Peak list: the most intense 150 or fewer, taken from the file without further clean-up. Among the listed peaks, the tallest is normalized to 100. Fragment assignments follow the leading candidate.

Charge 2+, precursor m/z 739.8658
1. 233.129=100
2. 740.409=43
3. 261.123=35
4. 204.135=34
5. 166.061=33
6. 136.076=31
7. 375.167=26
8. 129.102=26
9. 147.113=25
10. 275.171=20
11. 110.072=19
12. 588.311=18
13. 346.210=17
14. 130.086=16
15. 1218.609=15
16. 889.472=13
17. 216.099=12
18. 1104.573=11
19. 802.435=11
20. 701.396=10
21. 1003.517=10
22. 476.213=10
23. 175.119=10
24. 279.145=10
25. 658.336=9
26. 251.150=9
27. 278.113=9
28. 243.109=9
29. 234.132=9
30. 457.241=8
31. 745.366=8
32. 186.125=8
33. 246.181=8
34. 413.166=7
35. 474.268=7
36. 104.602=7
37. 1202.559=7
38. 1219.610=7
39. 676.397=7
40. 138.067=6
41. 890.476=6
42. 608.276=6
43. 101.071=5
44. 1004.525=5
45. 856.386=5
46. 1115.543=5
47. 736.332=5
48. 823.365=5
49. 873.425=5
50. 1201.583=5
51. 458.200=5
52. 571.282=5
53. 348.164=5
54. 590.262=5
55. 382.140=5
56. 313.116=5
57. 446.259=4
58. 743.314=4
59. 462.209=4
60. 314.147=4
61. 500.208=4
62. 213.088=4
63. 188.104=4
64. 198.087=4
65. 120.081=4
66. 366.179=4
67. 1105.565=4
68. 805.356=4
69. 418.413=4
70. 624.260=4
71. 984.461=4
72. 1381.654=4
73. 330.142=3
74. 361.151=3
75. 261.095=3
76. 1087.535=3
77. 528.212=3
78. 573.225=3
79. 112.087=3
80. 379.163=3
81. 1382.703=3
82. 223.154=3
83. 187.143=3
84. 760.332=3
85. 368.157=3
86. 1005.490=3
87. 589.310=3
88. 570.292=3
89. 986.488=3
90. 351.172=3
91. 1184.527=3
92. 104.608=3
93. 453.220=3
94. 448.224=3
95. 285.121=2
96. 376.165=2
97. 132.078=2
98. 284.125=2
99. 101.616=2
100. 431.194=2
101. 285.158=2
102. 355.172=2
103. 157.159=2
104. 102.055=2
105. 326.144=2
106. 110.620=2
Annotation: 147.113 [y_1]; 204.135 [y_2]; 275.171 [y_3]; 346.210 [y_4]; 474.268 [y_5]; 588.311 [y_6]; 701.396 [y_7]; 802.435 [y_8]; 889.472 [y_9]; 1003.517 [y_10]; 1104.573 [y_11]; 1218.609 [y_12]; 261.123 [b_2]; 375.167 [b_3]; 476.213 [b_4]; 590.262 [b_5]; 129.102 [y_1-H2O]; 130.086 [y_1-NH3]; 186.125 [y_2-H2O]; 457.241 [y_5-NH3]; 571.282 [y_6-NH3]; 986.488 [y_10-NH3]; 1087.535 [y_11-NH3]; 1201.583 [y_12-NH3]; 458.200 [b_4-H2O]; 573.225 [b_5-NH3]; 760.332 [b_7-H2O]; 233.129 [a_2]; 188.104 [internal-NT-CO]; 198.087 [internal-NT-H2O]; 216.099 [internal-NT]; 243.109 [internal-NQ]; 278.113 [internal-YN]; 314.147 [internal-NQA]; 330.142 [internal-NTN]; 361.151 [internal-YNT-H2O]; 379.163 [internal-YNT]; 101.071 [Imm-Q]; 136.076 [Imm-Y]; 234.132 [a_2 isotope]; 589.310 [y_6 isotope]; 890.476 [y_9 isotope]; 1004.525 [y_10 isotope]; 1219.610 [y_12 isotope]
Sequences that fit:
1. PYNTNSTLNQAAGK [99%]
Monoisotopic mass: 1477.7161 Da
Taxon: Bordetella bronchiseptica
Measured neutral mass: 1477.717 Da
Peptide ends: one end was not made by the enzyme

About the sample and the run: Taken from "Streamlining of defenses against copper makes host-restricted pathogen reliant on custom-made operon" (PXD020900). organism=Bordetella bronchiseptica. Proteolysis: trypsin. Instrument: Q Exactive.